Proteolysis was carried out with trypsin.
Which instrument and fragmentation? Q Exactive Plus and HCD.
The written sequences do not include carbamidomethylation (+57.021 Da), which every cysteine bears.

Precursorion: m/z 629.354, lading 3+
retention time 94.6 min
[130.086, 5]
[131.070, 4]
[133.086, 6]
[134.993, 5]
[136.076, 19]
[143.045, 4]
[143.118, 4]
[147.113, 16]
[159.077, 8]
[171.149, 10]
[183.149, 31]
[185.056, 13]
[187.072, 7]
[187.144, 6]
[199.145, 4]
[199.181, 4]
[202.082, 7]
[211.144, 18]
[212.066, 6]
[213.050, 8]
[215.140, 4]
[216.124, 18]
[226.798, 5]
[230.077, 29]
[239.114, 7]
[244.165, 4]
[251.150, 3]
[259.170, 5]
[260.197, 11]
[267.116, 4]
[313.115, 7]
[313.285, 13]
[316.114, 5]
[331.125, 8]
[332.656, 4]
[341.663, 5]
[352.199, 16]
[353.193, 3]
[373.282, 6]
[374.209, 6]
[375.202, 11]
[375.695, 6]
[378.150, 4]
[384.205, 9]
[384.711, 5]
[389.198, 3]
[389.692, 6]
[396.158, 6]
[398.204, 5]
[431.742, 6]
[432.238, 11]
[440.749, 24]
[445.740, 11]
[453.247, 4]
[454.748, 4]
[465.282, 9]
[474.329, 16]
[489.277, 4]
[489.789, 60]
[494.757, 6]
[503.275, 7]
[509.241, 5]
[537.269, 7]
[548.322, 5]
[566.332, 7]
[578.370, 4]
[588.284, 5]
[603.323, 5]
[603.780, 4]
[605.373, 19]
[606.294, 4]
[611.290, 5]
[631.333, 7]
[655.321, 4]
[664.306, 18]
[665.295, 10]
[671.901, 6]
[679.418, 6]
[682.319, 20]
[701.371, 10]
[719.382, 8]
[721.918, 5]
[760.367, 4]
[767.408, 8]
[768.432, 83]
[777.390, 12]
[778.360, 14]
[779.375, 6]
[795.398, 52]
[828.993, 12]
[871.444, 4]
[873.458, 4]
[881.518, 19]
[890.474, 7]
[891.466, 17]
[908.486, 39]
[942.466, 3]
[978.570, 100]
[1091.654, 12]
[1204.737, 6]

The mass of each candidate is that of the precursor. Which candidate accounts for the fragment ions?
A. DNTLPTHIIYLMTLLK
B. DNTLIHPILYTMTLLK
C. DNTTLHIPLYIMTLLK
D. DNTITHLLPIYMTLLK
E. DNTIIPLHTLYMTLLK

Best fit: D

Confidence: 0.99
Fragment ions: 147.11 is y(1); 260.20 is y(2); 373.28 is y(3); 187.14 is y(3)^2+; 474.33 is y(4); 605.37 is y(5); 768.43 is y(6); 881.52 is y(7); 978.57 is y(8); 489.79 is y(8)^2+; 1091.65 is y(9); 1204.74 is y(10); 828.99 is y(14)^2+; 230.08 is b(2); 331.13 is b(3); 682.32 is b(6); 341.66 is b(6)^2+; 795.40 is b(7); 398.20 is b(7)^2+; 908.49 is b(8); 454.75 is b(8)^2+; 503.28 is b(9)^2+; 130.09 is y(1)-NH3; 212.07 is b(2)-H2O; 213.05 is b(2)-NH3; 313.12 is b(3)-H2O; 664.31 is b(6)-H2O; 665.30 is b(6)-NH3; 332.66 is b(6)-H2O^2+; 777.39 is b(7)-H2O; 389.20 is b(7)-H2O^2+; 389.69 is b(7)-NH3^2+; 890.47 is b(8)-H2O; 891.47 is b(8)-NH3; 445.74 is b(8)-H2O^2+; 494.76 is b(9)-NH3^2+; 202.08 is a(2); 767.41 is a(7); 183.15 is internal-LP-CO; 211.14 is internal-LP; 215.14 is internal-TI; 239.11 is internal-TH; 251.15 is internal-HL; 352.20 is internal-ITH; 374.21 is internal-PIY; 378.15 is internal-YMT-H2O; 396.16 is internal-YMT; 453.25 is internal-TITH; 465.28 is internal-ITHL; 509.24 is internal-IYMT; 606.29 is internal-PIYMT; 719.38 is internal-PIYMTL; 136.08 is imm(Y)